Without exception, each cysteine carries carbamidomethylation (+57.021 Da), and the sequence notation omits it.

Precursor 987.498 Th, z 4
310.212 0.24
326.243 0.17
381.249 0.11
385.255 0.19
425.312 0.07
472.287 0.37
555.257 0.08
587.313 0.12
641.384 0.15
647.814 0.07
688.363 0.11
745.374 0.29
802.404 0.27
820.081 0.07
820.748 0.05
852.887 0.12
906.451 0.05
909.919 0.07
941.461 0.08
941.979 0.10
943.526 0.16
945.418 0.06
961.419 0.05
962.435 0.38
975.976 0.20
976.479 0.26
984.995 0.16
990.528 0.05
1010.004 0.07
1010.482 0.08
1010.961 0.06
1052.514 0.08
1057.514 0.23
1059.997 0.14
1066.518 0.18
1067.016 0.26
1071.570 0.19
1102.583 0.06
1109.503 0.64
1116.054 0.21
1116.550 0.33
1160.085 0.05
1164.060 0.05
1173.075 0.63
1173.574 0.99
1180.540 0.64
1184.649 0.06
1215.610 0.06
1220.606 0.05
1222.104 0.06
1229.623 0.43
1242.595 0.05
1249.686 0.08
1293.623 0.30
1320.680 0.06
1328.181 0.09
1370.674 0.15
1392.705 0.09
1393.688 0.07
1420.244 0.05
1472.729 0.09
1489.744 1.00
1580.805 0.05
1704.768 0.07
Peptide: LLVVTDPHN[Deamidated]DHQPITEASYVNIPVIAFCNTDSPLR [95%]
Mods: deamidation on N9 | Elemental formula: C175H272N46O56S | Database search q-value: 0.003 | Protein match: Small ribosomal subunit protein uS2 (NEZAVI_LOCUS2155, A0A9P0H343) | Position in protein: 121-155 | Residues the ladder does not order: L1-V3, T5-D6, P7-N9, D10-Q12, P13-I14, T15-A17, L34-R35
Identified fragments: {"y13": 1489.744, "b21^2+i": 1173.574, "y10": 1180.540, "y9": 1109.503, "b21^2": 1173.075, "b22^2": 1229.623, "y8": 962.435, "y4": 472.287, "b20^2+i": 1116.550, "y11": 1293.623, "y13^2": 745.374, "y7": 802.404, "b18-NH3^2": 976.479, "b19^2+i": 1067.016, "int IPV": 310.212, "b19-H2O^2": 1057.514, "b20^2": 1116.054, "b18-H2O^2": 975.976, "y3": 385.255, "b19^2": 1066.518, "b3": 326.243, "b18^2": 984.995, "b6": 641.384, "b12": 1370.674, "y5": 587.313, "int PVIA": 381.249, "y6": 688.363, "y12": 1392.705, "y13-NH3": 1472.729, "b17^2": 941.461, "y9^2": 555.257, "b22^3": 820.081, "b4": 425.312, "y8-NH3": 945.418, "b9": 990.528, "b21-H2O^2": 1164.060, "b33^3": 1220.606, "b14": 1580.805}

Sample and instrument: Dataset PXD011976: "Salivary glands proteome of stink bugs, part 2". Taxonomy: Nezara viridula. Sample details: material: salivary glands; sex and stage: mature female; extract: soluble protein extract, trypsin digest. Cleavage enzyme: trypsin. The instrument was Q Exactive Plus.